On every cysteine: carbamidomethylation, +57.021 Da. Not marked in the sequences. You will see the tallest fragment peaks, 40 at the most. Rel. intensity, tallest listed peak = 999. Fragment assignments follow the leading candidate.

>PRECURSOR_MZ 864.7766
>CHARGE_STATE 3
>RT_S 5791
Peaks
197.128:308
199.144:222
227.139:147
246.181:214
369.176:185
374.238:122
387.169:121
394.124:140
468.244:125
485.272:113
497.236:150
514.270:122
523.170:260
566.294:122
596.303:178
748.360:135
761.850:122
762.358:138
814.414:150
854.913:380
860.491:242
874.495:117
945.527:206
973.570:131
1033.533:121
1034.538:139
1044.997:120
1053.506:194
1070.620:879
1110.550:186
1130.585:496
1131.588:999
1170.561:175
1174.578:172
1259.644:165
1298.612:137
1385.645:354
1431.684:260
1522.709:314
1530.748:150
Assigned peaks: 246.181 y(2) +VK | 374.238 y(3) +Q | 860.491 y(8) | 973.570 y(9) +L | 1070.620 y(10) +P | 227.139 b(2) +(+42.01)-AL | 387.169 b(3) +C | 1170.561 b(10) | 1298.612 b(11) +Q | 1385.645 b(12) +S | 1522.709 b(13) +H | 761.850 b(13)++ | 1053.506 b(19)++ | 1174.578 y(21)-H2O++ | 1044.997 b(19)-NH3++ | 199.144 a(2) | 762.358 b(13)++ 13C
Proposed sequence: (+42.01)-ALCAEADRLQQSHPLSASQIQVK - likely, 80%

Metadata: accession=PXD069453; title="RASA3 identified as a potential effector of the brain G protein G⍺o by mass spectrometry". The sample was prepared from Mus musculus. Conditions of this sample: material: whole brain lysate immunoprecipitate; treatment: anti-Gαo IP, GDP; dose: 100 µM nucleotide; extract: gel plug in-gel tryptic digest. Protease used: trypsin. Setup: Q Exactive Plus, HCD.